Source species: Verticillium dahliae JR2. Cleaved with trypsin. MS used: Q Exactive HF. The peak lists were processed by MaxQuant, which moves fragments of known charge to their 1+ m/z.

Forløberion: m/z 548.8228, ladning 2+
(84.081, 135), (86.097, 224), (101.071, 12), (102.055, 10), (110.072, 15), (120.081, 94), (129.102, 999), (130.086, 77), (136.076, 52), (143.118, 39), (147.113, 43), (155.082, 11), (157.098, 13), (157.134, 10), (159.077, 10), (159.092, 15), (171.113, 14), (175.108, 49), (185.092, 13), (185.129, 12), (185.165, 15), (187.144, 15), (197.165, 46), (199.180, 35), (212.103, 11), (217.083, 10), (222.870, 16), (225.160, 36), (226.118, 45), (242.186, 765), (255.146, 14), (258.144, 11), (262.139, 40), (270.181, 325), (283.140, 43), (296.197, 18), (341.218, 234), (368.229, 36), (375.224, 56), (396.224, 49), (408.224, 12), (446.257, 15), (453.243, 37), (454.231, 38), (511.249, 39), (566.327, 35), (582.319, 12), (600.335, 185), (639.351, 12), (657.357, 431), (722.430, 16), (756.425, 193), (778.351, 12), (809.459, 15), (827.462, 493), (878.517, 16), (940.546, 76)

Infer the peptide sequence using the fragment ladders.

The precursor appears at m/z 548.8228 with charge 2+; its neutral mass is 1095.631 Da.

y series, read from the C-terminus, starting from water plus a proton (19.018):
y1 147.113: +128.095 = K
y2 262.139: +115.026 = D
y3 375.224: +113.085 = L/I
y4 446.257: +71.033 = A
y6 600.335: +154.078 = tentatively G + P, order unknown
y7 657.357: +57.022 = G
y8 756.425: +99.068 = V
y9 827.462: +71.037 = A
y10 940.546: +113.084 = L/I
End of the y ladder to MH+: 156.09 = V with the terminal +57.02

From the N-terminus, the b series, with one proton (1.007) as its origin:
b1 157.098: +156.091 = V with the terminal +57.02
b2 270.181: +113.083 = L/I
b3 341.218: +71.037 = A

Reading, N- to C-terminus: (cam)-VLAVG<gap 154.078>ALDK (unresolved stretches are given as masses). Each L may be isoleucine.

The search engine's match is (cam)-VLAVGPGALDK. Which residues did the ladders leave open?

154.078 Da is PG, whose residues add up to 154.074.
Peptide mass: 1095.629 Da (calculated).

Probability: 0.85
Annotation: 129.102: a1, 242.186: a2, 827.462: y9, 657.357: y7, 270.181: b2, 341.218: b3, 86.097: immonium L/I, 756.425: y8, 600.335: y6, 84.081: immonium K-NH3, 130.086: y1-NH3, 940.546: y10, 375.224: y3, 226.118: int. PGA, 147.113: y1, 283.140: int. GPGA, 262.139: y2, 143.118: int. AV-CO, 454.231: int. PGALD, 446.257: y4, 171.113: int. AV, 157.098: b1, 582.319: y6-H2O, 185.129: int. LA, 639.351: y7-H2O, 212.103: int. GPG, 155.082: int. GP, 157.134: int. LA-CO